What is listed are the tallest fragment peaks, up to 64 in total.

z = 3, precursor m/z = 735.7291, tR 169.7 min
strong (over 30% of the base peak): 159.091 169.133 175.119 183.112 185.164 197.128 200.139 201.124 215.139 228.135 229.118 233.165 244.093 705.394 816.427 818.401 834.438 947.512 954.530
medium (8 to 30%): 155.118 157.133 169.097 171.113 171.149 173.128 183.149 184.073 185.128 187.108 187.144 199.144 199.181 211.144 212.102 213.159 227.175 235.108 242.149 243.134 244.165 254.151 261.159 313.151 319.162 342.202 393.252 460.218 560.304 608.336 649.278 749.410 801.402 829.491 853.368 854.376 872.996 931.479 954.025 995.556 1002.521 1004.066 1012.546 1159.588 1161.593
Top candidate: FLGELEEILDVIEPSQFVK
Posterior probability: 0.99
PTMs: none | Elemental formula: C103H161N21O32 | Cleavages seen: 11 of 18 | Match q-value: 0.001 | Protein match: Serine/threonine-protein phosphatase 2A 56 kDa regulatory subunit epsilon isoform (Ppp2r5e, Q61151) | Protein positions: 321-339 | Protein's organism: Mus musculus | Measured neutral mass: 2204.165 Da
Fragment assignments: 197.128 is y3^2+, 233.165 is a2, 261.159 is b2, 313.151 is internal-PSQ, 342.202 is internal-ILD, 393.252 is y3, 460.218 is internal-PSQF, 560.304 is b5, 608.336 is y5, 705.394 is y6, 816.427 is y7-H2O, 818.401 is b7, 834.438 is y7, 931.479 is b8, 947.512 is y8, 1159.588 is b10, 1161.593 is y10

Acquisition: The sample comes from Mus musculus. Conditions of this sample: genotype: wild type. Protease used: trypsin. Setup: Q Exactive Plus, HCD.